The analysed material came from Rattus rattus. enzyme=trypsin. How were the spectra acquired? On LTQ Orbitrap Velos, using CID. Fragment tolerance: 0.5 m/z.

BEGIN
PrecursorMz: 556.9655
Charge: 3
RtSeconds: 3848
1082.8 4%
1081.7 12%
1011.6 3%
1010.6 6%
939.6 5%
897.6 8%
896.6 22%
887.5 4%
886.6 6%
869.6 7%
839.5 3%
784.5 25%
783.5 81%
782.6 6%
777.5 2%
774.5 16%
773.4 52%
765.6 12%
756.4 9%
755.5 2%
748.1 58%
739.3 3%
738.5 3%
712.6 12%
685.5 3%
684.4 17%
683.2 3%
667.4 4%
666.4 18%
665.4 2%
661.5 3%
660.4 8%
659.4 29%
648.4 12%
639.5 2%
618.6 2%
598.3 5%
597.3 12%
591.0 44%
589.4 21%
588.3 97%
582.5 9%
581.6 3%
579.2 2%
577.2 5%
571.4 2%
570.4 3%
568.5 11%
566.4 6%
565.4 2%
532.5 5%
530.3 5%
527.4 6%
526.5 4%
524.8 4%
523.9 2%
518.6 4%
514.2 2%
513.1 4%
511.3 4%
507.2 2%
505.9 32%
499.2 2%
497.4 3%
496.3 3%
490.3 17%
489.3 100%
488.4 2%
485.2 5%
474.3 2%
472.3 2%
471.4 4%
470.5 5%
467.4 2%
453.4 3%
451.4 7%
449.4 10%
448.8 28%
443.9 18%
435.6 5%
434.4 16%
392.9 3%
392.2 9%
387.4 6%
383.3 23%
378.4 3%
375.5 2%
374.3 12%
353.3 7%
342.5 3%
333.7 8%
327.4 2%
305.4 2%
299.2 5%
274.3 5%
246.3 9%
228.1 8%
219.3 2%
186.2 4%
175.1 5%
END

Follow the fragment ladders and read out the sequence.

Neutral precursor mass: 1667.875 Da, from m/z 556.9655 at charge 3+.

Take water plus a proton (19.018) as the start and read the y series from the C-terminus:
y1 175.1: +156.1 = R
y2 246.3: +71.2 = A
y3 374.3: +128.0 = Q
y4 489.3: +115.0 = D
y5 588.3: +99.0 = V
y6 659.4: +71.1 = A
y7 773.4: +114.0 = N
y8 886.6: +113.2 = L/I
How far from the last y ion to MH+? 782.3 = a gap that this step does not resolve

b series read N-terminus first; origin at a proton (1.007):
b1 434.4: +433.4 = E with the terminal +304.21
b2 597.3: +162.9 = Y
b3 684.4: +87.1 = S
b4 783.5: +99.1 = V
b5 896.6: +113.1 = L/I
b6 1010.6: +114.0 = N
b7 1081.7: +71.1 = A

So the match is (itraq8)-EYSVLNAVDQAR, and its mass works out to 1667.879 Da. Telling L from I takes more than these masses.

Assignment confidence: near certain
Matched peaks: 175.1 (y1 +R) | 246.3 (y2 +A) | 374.3 (y3 +Q) | 489.3 (y4 +D) | 588.3 (y5 +V) | 659.4 (y6 +A) | 773.4 (y7 +N) | 387.4 (y7^2+) | 886.6 (y8 +L) | 443.9 (y8^2+) | 434.4 (b1 +(itraq8)-E) | 597.3 (b2 +Y) | 684.4 (b3 +S) | 783.5 (b4 +V) | 896.6 (b5 +L) | 448.8 (b5^2+) | 1010.6 (b6 +N) | 505.9 (b6^2+) | 1081.7 (b7 +A) | 591.0 (b8^2+ +V) | 648.4 (b9^2+ +D) | 712.6 (b10^2+ +Q) | 748.1 (b11^2+ +A) | 570.4 (y5-H2O) | 756.4 (y7-NH3) | 666.4 (b3-H2O) | 435.6 (b1 13C) | 490.3 (y4 13C) | 589.4 (y5 13C) | 598.3 (b2 13C) | 660.4 (y6 13C) | 667.4 (b3-H2O 13C) | 685.5 (b3 13C) | 774.5 (y7 13C) | 784.5 (b4 13C) | 887.5 (y8 13C) | 897.6 (b5 13C) | 1011.6 (b6 13C) | 1082.8 (b7 13C)